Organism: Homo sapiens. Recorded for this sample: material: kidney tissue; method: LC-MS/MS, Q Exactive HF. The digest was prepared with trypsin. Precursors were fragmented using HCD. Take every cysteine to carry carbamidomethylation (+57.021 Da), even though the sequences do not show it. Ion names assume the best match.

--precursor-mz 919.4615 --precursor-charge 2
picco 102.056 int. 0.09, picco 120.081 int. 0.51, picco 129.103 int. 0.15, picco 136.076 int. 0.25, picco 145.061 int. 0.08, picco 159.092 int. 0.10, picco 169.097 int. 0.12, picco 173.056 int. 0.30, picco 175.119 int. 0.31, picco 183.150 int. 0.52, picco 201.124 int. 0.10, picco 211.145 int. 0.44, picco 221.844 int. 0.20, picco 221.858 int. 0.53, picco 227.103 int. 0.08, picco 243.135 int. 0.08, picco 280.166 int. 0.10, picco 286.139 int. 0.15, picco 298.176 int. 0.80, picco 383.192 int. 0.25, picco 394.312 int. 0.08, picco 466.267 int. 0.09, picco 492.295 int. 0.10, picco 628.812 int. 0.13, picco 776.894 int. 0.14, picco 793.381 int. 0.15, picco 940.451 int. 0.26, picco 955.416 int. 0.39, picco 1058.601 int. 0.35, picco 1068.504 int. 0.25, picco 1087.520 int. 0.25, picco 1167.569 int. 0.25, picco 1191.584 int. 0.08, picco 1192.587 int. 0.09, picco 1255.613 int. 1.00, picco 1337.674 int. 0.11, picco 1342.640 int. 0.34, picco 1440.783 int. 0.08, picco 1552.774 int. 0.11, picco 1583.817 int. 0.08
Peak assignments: y1 +R (175.119) | y4 +GIF (492.295) | y7 +GED (793.381) | y8 +F (940.451) | y9 +F (1087.520) | y11 +PA (1255.613) | y12 +S (1342.640) | y14 +PL (1552.774) | y14^2 (776.894) | b1 +(carb)-E (173.056) | b2 +L (286.139) | b3 +P (383.192) | a1 (145.061) | internal-PA (169.097) | internal-LP-28 (183.150) | internal-LS (201.124) | internal-LP (211.145) | internal-PLS-18 (280.166) | internal-PLS (298.176) | internal-PLSPA (466.267) | immonium E (102.056) | immonium F (120.081)
Potential peptides:
1. (carb)-ELPLSPAFFGEDGIFR - 0.99
Chemical formula: C86H124N20O25
Theoretical neutral mass: 1836.9046 Da
Error: +2.1 ppm
Source protein: Pre-B-cell leukemia transcription factor-interacting protein 1 (PBXIP1, Q96AQ6)
Position in protein: 635-650
Protein's organism: Homo sapiens
Order taken from the database: P6-A7, G10-D12, G13-F15